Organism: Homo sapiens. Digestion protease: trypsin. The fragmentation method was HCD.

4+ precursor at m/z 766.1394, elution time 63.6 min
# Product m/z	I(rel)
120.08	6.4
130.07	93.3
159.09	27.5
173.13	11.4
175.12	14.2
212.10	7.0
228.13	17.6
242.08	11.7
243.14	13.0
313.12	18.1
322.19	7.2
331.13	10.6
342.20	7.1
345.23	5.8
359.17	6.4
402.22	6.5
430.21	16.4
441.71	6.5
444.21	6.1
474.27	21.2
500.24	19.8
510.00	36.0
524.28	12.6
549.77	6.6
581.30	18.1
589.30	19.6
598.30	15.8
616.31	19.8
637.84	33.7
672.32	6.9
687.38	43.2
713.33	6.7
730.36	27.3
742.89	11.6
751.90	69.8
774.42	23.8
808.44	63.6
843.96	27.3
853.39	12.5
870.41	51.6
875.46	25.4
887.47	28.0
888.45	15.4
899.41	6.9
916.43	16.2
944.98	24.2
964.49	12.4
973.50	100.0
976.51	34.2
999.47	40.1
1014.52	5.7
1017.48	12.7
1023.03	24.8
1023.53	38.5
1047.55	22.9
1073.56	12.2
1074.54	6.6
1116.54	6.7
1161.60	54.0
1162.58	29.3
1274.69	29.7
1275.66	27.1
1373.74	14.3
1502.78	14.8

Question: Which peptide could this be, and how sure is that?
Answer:
1) APNFSVNWTVGDSAIEVINATTGKDELGR (confidence 0.99)

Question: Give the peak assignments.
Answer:
  175.12 y1 +R
  345.23 y3 +LG
  474.27 y4 +E
  589.30 y5 +D
  774.42 y7 +GK
  875.46 y8 +T
  976.51 y9 +T
  1047.55 y10 +A
  524.28 y10^2
  1161.60 y11 +N
  581.30 y11^2
  1274.69 y12 +I
  637.84 y12^2
  1373.74 y13 +V
  687.38 y13^2
  1502.78 y14 +E
  751.90 y14^2
  808.44 y15^2 +I
  843.96 y16^2 +A
  887.47 y17^2 +S
  944.98 y18^2 +D
  973.50 y19^2 +G
  1023.03 y20^2 +V
  1073.56 y21^2 +T
  430.21 b4
  616.31 b6 +SV
  730.36 b7 +N
  916.43 b8 +W
  1017.48 b9 +T
  1116.54 b10 +V
  742.89 y14-18^2
  964.49 y19-18^2
  1014.52 y20-17^2
  598.30 b6-18
  713.33 b7-17
  899.41 b8-17
  999.47 b9-18
  402.22 a4
  888.45 a8
  212.10 internal PN
  228.13 internal IN
  243.14 internal IE
  331.13 internal GDSA
  342.20 internal IEV
  359.17 internal PNF
  120.08 imm F
  159.09 imm W
  1023.53 y20^2 isotope

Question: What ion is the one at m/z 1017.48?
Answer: m/z 1017.48 is labelled b9, which refers to the first 9 residues (APNFSVNWT), charge 1+.